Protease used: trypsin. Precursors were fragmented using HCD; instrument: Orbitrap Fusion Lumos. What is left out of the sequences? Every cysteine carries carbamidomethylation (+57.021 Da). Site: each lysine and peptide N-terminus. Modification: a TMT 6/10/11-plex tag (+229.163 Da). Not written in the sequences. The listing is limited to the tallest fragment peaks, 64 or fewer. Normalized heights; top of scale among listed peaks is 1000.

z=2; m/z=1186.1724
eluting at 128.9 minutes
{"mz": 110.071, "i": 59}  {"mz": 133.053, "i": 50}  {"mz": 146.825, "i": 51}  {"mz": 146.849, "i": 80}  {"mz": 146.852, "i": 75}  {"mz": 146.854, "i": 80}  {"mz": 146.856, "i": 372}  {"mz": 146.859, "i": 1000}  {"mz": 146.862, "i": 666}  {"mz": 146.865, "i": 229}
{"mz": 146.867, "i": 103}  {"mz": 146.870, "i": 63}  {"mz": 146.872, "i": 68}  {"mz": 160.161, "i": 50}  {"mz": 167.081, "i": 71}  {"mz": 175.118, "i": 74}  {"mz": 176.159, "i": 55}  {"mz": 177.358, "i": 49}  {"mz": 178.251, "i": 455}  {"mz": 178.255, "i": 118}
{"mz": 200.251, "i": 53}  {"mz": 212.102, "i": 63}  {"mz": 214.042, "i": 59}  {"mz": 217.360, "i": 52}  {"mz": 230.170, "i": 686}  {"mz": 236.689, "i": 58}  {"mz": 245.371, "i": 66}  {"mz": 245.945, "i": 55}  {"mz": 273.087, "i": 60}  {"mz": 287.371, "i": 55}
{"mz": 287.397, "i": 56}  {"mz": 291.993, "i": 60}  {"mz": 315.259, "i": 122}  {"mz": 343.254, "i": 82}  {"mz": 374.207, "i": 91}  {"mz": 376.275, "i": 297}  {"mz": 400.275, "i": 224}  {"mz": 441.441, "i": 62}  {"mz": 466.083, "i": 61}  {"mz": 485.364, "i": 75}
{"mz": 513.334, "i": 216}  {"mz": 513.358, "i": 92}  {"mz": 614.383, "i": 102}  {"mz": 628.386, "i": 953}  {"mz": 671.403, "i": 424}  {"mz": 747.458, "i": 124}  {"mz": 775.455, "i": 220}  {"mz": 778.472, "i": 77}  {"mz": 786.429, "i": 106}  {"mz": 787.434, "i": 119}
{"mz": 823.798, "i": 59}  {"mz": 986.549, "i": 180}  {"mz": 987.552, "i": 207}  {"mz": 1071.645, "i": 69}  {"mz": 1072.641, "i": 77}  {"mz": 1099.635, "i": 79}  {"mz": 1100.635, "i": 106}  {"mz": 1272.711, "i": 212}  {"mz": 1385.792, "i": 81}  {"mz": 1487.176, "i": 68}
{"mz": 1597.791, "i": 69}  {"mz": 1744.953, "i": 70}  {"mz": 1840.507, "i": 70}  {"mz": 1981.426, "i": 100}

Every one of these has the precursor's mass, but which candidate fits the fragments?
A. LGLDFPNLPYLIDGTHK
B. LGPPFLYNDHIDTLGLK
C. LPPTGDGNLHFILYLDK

Candidate A.

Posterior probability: 0.99
Assignments:
- y1, 376.275
- y2, 513.334
- y3, 614.383
- y4, 671.403
- y5, 786.429
- y9, 1272.711
- y10, 1385.792
- b1, 343.254
- b2, 400.275
- b3, 513.358
- b4, 628.386
- b5, 775.455
- b7, 986.549
- b8, 1099.635
- a1, 315.259
- a3, 485.364
- a5, 747.458
- a8, 1071.645
- int. LPY, 374.207
- imm(H), 110.071
- cleaved tag, 230.170
- b7 13C, 987.552
- a8 13C, 1072.641
- b8 13C, 1100.635